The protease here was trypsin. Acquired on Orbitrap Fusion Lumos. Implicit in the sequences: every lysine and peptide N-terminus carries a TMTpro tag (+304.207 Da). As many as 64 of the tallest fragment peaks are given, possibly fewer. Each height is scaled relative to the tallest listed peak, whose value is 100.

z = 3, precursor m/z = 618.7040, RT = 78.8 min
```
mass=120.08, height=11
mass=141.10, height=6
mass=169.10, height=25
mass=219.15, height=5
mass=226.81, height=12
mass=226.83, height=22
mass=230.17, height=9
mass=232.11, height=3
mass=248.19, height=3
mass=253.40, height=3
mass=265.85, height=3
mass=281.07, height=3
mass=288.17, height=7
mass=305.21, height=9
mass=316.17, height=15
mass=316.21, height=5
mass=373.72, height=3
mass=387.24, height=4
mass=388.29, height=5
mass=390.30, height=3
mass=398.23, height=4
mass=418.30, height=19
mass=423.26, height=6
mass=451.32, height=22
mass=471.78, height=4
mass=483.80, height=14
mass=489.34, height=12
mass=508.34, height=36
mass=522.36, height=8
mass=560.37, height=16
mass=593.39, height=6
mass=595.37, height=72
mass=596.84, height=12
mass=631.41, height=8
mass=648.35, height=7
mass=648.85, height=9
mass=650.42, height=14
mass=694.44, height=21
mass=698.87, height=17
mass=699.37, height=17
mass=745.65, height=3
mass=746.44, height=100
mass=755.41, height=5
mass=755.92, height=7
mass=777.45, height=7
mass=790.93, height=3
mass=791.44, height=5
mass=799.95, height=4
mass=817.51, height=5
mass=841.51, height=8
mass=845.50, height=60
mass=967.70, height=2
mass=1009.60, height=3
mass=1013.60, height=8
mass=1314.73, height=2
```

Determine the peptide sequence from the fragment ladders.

The precursor has m/z 618.7040 and charge 3+, which gives a neutral mass of 1853.090 Da.

Start at 19.018 (water plus a proton) and follow the y series from the C-terminus:
y1 451.32: +432.30 = K(+304.21)
y2 508.34: +57.02 = G
y3 595.37: +87.03 = S
y4 694.44: +99.07 = V
y5 841.51: +147.07 = F
y7 1009.60: +168.09 = possibly A + P
Mass difference, last y ion to MH+: 844.50 = a gap, not read here

b ladder from the N-terminus, baseline proton = 1.007:
b1 418.30: +417.29 = L/I with the terminal +304.21
b2 489.34: +71.04 = A
b3 560.37: +71.03 = A
b4 631.41: +71.04 = A
b5 746.44: +115.03 = maybe D
b6 845.50: +99.06 = V
b8 1013.60: +168.10 = possibly A + P

Partial sequence: LAAA<gap 115.03>V<gap 168.10>FVSGK. Read L as L or I.

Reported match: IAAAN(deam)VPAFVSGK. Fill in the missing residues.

115.03 Da is N(deam), whose residues add up to 115.027.
168.10 Da is PA, whose residues add up to 168.090.
The peptide's calculated mass is 1853.091 Da.

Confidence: 99%
Assigned peaks: 451.32 [y1+], 508.34 [y2+], 595.37 [y3+], 694.44 [y4+], 841.51 [y5+], 1009.60 [y7+], 418.30 [b1+], 489.34 [b2+], 560.37 [b3+], 631.41 [b4+], 746.44 [b5+], 845.50 [b6+], 1013.60 [b8+], 390.30 [a1+], 817.51 [a6+], 141.10 [int PA-CO], 169.10 [int PA], 316.17 [int PAF], 120.08 [F immonium], 305.21 [intact tag]